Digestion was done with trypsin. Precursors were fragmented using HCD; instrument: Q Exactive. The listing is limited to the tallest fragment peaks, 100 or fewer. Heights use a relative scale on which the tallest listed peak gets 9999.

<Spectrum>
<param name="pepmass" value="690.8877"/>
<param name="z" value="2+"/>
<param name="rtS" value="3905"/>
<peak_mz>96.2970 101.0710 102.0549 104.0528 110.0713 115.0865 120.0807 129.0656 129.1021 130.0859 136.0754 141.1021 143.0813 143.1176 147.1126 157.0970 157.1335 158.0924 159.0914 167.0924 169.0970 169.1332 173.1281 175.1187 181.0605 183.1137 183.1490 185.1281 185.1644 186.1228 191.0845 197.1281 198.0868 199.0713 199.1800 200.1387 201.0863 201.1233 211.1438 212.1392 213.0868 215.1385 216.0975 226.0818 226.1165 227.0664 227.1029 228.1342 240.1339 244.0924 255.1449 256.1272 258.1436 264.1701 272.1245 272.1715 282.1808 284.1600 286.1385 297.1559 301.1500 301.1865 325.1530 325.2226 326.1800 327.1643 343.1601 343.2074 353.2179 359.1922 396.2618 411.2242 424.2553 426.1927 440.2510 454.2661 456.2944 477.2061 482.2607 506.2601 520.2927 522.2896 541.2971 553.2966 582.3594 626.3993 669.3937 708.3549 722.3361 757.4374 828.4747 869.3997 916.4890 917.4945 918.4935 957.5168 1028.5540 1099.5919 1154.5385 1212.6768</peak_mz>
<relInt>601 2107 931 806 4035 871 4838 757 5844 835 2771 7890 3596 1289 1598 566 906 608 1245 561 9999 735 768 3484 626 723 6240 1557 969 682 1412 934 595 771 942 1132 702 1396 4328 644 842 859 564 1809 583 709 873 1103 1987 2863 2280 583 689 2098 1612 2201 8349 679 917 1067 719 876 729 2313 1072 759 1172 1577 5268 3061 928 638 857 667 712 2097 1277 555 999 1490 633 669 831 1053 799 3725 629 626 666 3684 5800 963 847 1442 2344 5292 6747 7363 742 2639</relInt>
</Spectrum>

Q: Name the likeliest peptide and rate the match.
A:
  APLAAEAMGIIAPR (prob. 99%)

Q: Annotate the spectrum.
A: 175.1187 -> y_1 | 272.1715 -> y_2 | 343.2074 -> y_3 | 456.2944 -> y_4 | 626.3993 -> y_6 | 757.4374 -> y_7 | 828.4747 -> y_8 | 957.5168 -> y_9 | 1028.5540 -> y_10 | 1099.5919 -> y_11 | 1212.6768 -> y_12 | 169.0970 -> b_2 | 282.1808 -> b_3 | 353.2179 -> b_4 | 424.2553 -> b_5 | 553.2966 -> b_6 | 158.0924 -> y_1-NH3 | 255.1449 -> y_2-NH3 | 326.1800 -> y_3-NH3 | 541.2971 -> y_11-H2O²⁺ | 264.1701 -> b_3-H2O | 141.1021 -> a_2 | 325.2226 -> a_4 | 396.2618 -> a_5 | 115.0865 -> internal-AA-CO | 143.0813 -> internal-AA | 157.1335 -> internal-LA-CO | 183.1490 -> internal-PL-CO | 185.1281 -> internal-LA | 201.0863 -> internal-AE | 211.1438 -> internal-PL | 272.1245 -> internal-AAE | 343.1601 -> internal-AAEA | 482.2607 -> internal-PLAAE | 102.0549 -> immonium E | 104.0528 -> immonium M

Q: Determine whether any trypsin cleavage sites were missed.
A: None present.

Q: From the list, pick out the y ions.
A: y1, y2, y3, y4, y6, y7, y8, y9, y10, y11 and y12.

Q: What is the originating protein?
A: Acetyl-coenzyme A carboxylase carboxyl transferase subunit alpha (accA, P0ABD6), residues 244 to 257.

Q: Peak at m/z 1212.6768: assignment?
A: The peak at m/z 1212.6768 belongs to y_12, i.e. the last 12 residues (LAAEAMGIIAPR), charge 1+.